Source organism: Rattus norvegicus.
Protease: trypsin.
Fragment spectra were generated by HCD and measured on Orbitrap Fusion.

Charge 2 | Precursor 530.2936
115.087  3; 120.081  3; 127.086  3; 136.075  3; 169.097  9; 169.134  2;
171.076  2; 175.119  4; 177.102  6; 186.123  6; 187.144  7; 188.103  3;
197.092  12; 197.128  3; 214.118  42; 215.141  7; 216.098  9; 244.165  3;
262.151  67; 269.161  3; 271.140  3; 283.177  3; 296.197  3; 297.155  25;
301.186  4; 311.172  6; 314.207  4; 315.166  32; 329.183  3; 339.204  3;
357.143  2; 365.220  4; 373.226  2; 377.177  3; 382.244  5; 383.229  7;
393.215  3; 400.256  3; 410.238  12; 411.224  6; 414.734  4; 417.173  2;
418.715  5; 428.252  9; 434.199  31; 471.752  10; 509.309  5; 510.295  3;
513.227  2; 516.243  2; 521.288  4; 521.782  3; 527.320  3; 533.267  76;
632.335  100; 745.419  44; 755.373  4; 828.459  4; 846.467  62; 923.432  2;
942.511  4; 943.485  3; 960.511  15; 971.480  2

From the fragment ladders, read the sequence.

The uncharged mass of the precursor at m/z 530.2936 (2+) is 1058.573 Da.

For the y series, read from the C-terminus and start from water plus a proton (19.018):
y1 175.119: +156.101 = R
y2 262.151: +87.032 = S
y3 377.177: +115.026 = D
y4 434.199: +57.022 = G
y5 533.267: +99.068 = V
y6 632.335: +99.068 = V
y7 745.419: +113.084 = L/I
y8 846.467: +101.048 = T
y9 960.511: +114.044 = N
From the end of the y ladder to the whole peptide (MH+): 99.07 = V

b-ion ladder, read starting at the N-terminus, from a single proton (1.007):
b2 214.118: +213.111 = tentatively G + R, or N + V, order unknown
b3 315.166: +101.048 = T
b4 428.252: +113.086 = L/I
b5 527.320: +99.068 = V

The peptide matched here is VNTLVVGDSR; its mass is calculated as 1058.572 Da. Caveat: nothing in these steps tells L from I.

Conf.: 99%
Ion assignments:
175.119  y1
186.123  a2
188.103  int(NT-CO)
197.092  b2-NH3
214.118  b2
216.098  int(NT)
262.151  y2
296.197  int(TLV-H2O)
297.155  b3-H2O
311.172  int(NTL-H2O)
314.207  int(TLV)
315.166  b3
329.183  int(NTL)
377.177  y3
400.256  a4
410.238  b4-H2O
411.224  b4-NH3
414.734  y8-H2O++
417.173  y4-NH3
428.252  b4
434.199  y4
471.752  y9-H2O++
509.309  b5-H2O
510.295  b5-NH3
516.243  y5-NH3
521.288  parent-H2O++
521.782  parent-NH3++
527.320  b5
533.267  y5
632.335  y6
745.419  y7
828.459  y8-H2O
846.467  y8
943.485  y9-NH3
960.511  y9